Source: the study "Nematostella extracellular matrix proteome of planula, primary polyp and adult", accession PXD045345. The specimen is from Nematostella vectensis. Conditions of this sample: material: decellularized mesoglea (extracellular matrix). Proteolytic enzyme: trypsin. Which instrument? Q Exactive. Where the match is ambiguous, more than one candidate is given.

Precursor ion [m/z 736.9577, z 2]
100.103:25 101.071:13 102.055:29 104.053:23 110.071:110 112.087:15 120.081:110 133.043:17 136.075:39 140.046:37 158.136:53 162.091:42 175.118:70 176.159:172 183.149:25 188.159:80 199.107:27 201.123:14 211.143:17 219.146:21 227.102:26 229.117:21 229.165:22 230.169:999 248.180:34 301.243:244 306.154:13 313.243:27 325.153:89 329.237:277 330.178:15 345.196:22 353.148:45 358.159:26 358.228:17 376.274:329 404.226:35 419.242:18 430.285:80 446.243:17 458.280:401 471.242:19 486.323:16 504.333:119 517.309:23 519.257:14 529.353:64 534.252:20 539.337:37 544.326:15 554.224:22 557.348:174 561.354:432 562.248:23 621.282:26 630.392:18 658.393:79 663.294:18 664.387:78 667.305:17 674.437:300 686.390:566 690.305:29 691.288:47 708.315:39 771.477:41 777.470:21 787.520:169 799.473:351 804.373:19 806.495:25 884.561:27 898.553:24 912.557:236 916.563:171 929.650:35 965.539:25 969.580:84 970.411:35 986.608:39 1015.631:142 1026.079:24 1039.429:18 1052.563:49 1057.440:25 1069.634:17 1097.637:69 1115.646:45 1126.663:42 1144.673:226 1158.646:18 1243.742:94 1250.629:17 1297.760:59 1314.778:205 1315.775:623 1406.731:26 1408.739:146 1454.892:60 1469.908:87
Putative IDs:
- [TMT6plex]-VEVEILGQK[TMT6plex] (prob. 99%)
PTMs: a TMT 6/10/11-plex tag on the N-terminus and a TMT 6/10/11-plex tag on K9; Monoisotopic mass: 1471.9016 Da; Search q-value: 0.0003; Protein match: Dimethylglycine dehydrogenase, mitochondrial (NEMVEDRAFT_v1g243380, A7S7H8); Protein positions: 831-839; Species: Nematostella vectensis; Neutral mass: 1471.901 Da; Stretches of unproven order: none
Fragment annotation:
101.071  Imm-Q
102.055  Imm-E
201.123  int. EV-CO
229.117  int. EV
230.169  cleaved tag
301.243  a_1
329.237  b_1
358.159  int. EVE
376.274  y_1
430.285  a_2
458.280  b_2
471.242  int. EVEI
486.323  y_2-H2O
504.333  y_2
529.353  a_3
539.337  b_3-H2O
544.326  y_3-NH3
557.348  b_3
561.354  y_3
658.393  a_4
674.437  y_4
686.390  b_4
771.477  a_5
787.520  y_5
799.473  b_5
884.561  a_6
898.553  y_6-H2O
912.557  b_6
916.563  y_6
969.580  b_7
1015.631  y_7
1097.637  b_8
1126.663  y_8-H2O
1144.673  y_8